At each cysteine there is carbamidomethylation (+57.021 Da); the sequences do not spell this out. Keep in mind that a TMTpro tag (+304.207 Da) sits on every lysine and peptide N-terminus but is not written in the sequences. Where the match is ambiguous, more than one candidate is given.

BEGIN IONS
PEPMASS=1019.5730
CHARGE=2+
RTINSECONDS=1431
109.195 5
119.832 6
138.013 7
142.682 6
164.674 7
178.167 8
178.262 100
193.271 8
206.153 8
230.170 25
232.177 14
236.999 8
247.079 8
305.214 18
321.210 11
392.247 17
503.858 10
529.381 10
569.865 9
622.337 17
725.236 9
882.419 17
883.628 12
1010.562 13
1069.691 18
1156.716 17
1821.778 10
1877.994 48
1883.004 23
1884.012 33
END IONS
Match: STEMESGEKK (prob. 99%)
Mods: only the fixed ones | Theoretical neutral mass: 2037.1234 Da | Explained intensity: 28% | Bond coverage: 5 of 9 | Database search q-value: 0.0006 | From protein: Titin (Ttn, A2ASS6) | Position in protein: 3605-3614 | Species: Mus musculus
Peaks accounted for: {"intact tag": 305.214, "b1": 392.247, "y5-H2O²⁺": 569.865, "b3": 622.337, "b5": 882.419, "y2": 883.628, "prec-H2O²⁺": 1010.562, "y4": 1069.691, "y5": 1156.716}

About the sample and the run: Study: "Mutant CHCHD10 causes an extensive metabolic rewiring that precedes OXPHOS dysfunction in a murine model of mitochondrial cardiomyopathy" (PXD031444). Taxon: Mus musculus. Cleavage enzyme: trypsin. Spectra were acquired by HCD fragmentation; the instrument was Orbitrap Fusion Lumos.